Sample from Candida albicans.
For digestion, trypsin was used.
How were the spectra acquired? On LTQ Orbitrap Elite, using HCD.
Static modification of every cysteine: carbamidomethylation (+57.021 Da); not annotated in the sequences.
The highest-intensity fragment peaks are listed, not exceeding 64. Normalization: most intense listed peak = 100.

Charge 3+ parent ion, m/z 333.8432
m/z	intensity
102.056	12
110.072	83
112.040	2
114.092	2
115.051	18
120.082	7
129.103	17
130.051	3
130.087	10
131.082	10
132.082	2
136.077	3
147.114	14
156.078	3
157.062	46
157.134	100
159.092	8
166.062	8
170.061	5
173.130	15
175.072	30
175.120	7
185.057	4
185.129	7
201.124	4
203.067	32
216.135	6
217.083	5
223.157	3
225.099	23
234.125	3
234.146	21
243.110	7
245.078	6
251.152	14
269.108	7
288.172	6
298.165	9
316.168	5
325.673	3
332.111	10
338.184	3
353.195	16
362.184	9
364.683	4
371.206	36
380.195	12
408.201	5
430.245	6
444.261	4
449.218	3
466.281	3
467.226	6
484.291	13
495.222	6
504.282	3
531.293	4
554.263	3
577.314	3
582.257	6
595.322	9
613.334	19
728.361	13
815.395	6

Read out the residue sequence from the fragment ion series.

Since the precursor at m/z 333.8432 has charge 3+, its neutral mass is 998.508 Da.

y series, C-terminal residue first, counted from water plus a proton (19.018):
y1 147.114: +128.096 = K
y2 234.146: +87.032 = S
y3 371.206: +137.060 = H
y4 484.291: +113.085 = L/I
y5 613.334: +129.043 = E
y6 728.361: +115.027 = D
y7 815.395: +87.034 = S
How far from the last y ion to MH+? 184.12 = tentatively A + L/I, order unknown

These singly charged ions give only part of the sequence: [184.12]SDELHSK. Any L could be I.

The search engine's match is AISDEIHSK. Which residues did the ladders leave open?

AI accounts for the 184.12 gap (calc. 184.121).
The whole peptide comes to 998.503 Da, against 998.508 measured.

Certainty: very high, 99%
Assignments:
102.06  E immonium
110.07  H immonium
129.10  y1-H2O
130.09  y1-NH3
147.11  y1
157.13  a2
173.13  int(IS-CO)
175.07  int(SD-CO)
185.06  int(SD-H2O)
185.13  b2
201.12  int(IS)
203.07  int(SD)
216.14  y2-H2O
217.08  int(DE-CO)
223.16  int(IH-CO)
225.10  int(HS)
234.15  y2
245.08  int(DE)
251.15  int(IH)
298.17  y5-H2O^2
332.11  int(SDE)
338.18  int(IHS)
353.20  y3-H2O
362.18  int(EIH-H2O)
364.68  y6^2
371.21  y3
380.20  int(EIH)
408.20  y7^2
466.28  y4-H2O
467.23  int(EIHS)
484.29  y4
495.22  int(DEIH)
595.32  y5-H2O
613.33  y5
728.36  y6
815.40  y7